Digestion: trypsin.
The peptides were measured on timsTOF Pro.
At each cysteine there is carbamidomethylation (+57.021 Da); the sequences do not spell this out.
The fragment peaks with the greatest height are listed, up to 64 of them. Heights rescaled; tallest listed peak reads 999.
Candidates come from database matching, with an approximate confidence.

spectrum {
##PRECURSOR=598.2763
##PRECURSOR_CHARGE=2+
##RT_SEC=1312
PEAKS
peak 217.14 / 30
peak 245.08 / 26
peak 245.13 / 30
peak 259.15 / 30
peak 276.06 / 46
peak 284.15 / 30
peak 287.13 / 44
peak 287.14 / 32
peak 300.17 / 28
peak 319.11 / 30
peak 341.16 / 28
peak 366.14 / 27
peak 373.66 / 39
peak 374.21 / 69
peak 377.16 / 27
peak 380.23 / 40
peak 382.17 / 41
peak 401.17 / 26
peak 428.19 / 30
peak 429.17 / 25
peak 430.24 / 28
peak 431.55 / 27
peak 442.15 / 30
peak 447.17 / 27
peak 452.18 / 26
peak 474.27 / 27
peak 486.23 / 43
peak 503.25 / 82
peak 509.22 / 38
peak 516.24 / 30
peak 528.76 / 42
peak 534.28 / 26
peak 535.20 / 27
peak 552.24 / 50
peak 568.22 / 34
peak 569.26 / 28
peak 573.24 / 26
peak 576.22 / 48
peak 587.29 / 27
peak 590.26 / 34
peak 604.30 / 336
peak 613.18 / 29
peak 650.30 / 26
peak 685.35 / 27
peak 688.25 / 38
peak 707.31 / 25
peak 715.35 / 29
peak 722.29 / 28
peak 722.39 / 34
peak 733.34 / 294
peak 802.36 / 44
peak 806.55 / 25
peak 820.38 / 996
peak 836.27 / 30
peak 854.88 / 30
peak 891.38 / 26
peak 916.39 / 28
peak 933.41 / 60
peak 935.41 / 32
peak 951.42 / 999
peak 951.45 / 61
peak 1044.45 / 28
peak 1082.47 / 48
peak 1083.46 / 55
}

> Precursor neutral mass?
1194.538 Da; that is (m/z − 1.00728) times 2.

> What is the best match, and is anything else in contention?
* LMMSETEQAR (confidence 0.99)

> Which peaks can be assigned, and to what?
| m/z | ion |
|---|---|
| 951.42 | y8 |
| 820.38 | y7 |
| 604.30 | y5 |
| 733.34 | y6 |
| 503.25 | y4 |
| 374.21 | y3 |
| 933.41 | y8-H2O |
| 1082.47 | y9 |
| 802.36 | y7-H2O |
| 486.23 | y4-NH3 |
| 217.14 | a2 |
| 245.13 | b2 |
| 715.35 | y6-H2O |
| 447.17 | internal SETE |
| 587.29 | y5-NH3 |

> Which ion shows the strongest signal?
m/z: 951.42 | Ion: y8 | Description: the last 8 residues (MSETEQAR), charge 1+

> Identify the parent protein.
Meteorin-like protein (LOC106564208, A0ABM3CJI3, Salmo salar), residues 108 to 117.

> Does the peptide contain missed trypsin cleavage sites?
Missed sites: 0.

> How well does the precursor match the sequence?
+0.6 ppm, based on a calculated m/z of 598.2759.